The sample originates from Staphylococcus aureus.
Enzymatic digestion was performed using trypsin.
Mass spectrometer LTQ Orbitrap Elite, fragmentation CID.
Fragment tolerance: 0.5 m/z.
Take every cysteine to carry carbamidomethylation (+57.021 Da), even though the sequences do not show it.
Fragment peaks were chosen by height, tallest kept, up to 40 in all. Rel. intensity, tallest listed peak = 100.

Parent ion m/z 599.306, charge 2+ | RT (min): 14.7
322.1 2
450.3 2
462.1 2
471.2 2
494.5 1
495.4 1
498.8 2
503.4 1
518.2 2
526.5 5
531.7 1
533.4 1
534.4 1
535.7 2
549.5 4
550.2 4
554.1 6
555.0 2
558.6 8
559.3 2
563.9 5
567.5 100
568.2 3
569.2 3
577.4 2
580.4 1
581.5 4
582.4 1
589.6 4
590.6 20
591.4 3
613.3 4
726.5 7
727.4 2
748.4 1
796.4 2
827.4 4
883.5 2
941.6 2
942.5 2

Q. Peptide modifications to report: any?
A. Yes. Mods: oxidation on M9.

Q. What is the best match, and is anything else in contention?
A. AGQNTLYKM[Oxidation]R (99%)

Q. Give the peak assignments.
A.
567.5,b6-H2O
590.6,parent-H2O++
726.5,y5
563.9,y9++
613.3,y4
827.4,y6
941.6,y7
727.4,y5 13C
942.5,y7 13C

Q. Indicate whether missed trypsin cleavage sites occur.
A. 1, on the C-terminal side of K8.

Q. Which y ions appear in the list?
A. y4, y5, y6, y7 and y9.

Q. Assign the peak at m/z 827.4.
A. The ion observed at m/z 827.4 is y6. It represents the last 6 residues (TLYKMR), charge 1+.

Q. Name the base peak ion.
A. The peak at m/z 567.5 is b6-H2O: the first 6 residues (AGQNTL), charge 1+ after loss of water.